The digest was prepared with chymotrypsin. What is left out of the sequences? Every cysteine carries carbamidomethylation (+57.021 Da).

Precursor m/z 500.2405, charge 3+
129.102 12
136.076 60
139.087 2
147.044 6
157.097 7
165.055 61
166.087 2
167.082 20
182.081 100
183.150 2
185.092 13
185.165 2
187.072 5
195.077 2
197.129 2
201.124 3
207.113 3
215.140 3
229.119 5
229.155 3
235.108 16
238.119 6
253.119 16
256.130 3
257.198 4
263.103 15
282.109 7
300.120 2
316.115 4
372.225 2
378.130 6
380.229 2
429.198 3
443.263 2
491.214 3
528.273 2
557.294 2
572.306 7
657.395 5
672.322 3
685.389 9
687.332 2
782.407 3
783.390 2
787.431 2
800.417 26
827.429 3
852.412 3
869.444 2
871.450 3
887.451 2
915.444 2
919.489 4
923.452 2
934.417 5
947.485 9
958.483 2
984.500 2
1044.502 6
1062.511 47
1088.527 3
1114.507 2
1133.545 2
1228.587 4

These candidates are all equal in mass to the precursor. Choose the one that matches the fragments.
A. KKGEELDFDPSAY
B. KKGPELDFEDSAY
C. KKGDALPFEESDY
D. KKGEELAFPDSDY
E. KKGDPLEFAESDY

Chosen: A (KKGEELDFDPSAY).

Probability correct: 0.99
Identified fragments: 129.102: b2++, 136.076: imm Y, 157.097: internal-PS-CO, 167.082: internal-PS-H2O, 182.081: y1, 185.092: internal-PS, 187.072: internal-GE, 201.124: internal-LD-CO, 229.119: internal-LD, 235.108: y2-H2O, 238.119: internal-PSA-H2O, 253.119: y2, 256.130: internal-PSA, 257.198: b2, 263.103: internal-DF, 282.109: internal-DPS-H2O, 300.120: internal-DPS, 316.115: internal-GEE, 378.130: internal-DFD, 429.198: internal-GEEL, 443.263: b4, 491.214: internal-LDFD, 572.306: b5, 657.395: a6, 685.389: b6, 782.407: b7-H2O, 783.390: b7-NH3, 800.417: b7, 919.489: a8, 947.485: b8, 1044.502: b9-H2O, 1062.511: b9, 1228.587: b11-H2O